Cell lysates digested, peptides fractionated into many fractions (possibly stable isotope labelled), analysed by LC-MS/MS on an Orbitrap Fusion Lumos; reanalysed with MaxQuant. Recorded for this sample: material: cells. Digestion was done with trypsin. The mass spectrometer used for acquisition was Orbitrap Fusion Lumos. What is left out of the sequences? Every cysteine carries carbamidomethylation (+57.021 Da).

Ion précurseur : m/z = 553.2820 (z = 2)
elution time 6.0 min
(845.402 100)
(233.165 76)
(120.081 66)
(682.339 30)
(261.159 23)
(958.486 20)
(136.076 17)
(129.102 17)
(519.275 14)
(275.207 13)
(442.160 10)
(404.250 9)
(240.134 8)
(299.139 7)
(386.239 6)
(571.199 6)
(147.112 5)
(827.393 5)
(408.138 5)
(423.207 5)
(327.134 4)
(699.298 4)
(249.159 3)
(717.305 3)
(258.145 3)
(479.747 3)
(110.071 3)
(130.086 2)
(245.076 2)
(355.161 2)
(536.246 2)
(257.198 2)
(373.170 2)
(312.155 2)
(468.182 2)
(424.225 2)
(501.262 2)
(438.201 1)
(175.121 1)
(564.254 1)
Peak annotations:
| m/z | ion |
|---|---|
| 147.112 | y1 |
| 275.207 | y2 |
| 404.250 | y3 |
| 519.275 | y4 |
| 682.339 | y5 |
| 845.402 | y6 |
| 423.207 | y6++ |
| 958.486 | y7 |
| 479.747 | y7++ |
| 261.159 | b2 |
| 424.225 | b3 |
| 129.102 | y1-H2O |
| 130.086 | y1-NH3 |
| 257.198 | y2-H2O |
| 386.239 | y3-H2O |
| 501.262 | y4-H2O |
| 827.393 | y6-H2O |
| 233.165 | a2 |
| 240.134 | internal EK-H2O |
| 245.076 | internal DE |
| 258.145 | internal EK |
| 299.139 | internal YY-CO |
| 327.134 | internal YY |
| 355.161 | internal DEK-H2O |
| 373.170 | internal DEK |
| 408.138 | internal YDE |
| 442.160 | internal YYD |
| 571.199 | internal YYDE |
| 120.081 | imm F |
| 136.076 | imm Y |
First choice: FLYYDEKK
Estimated confidence: confident, 99%
Lower-ranked matches: nothing close
Mods: none
Chemical formula: C54H76N10O15
Error: +0.3 ppm
Backbone bonds with an ion: 7 of 7
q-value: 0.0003
Measured neutral mass: 1104.549 Da
Residues the ladder does not order: none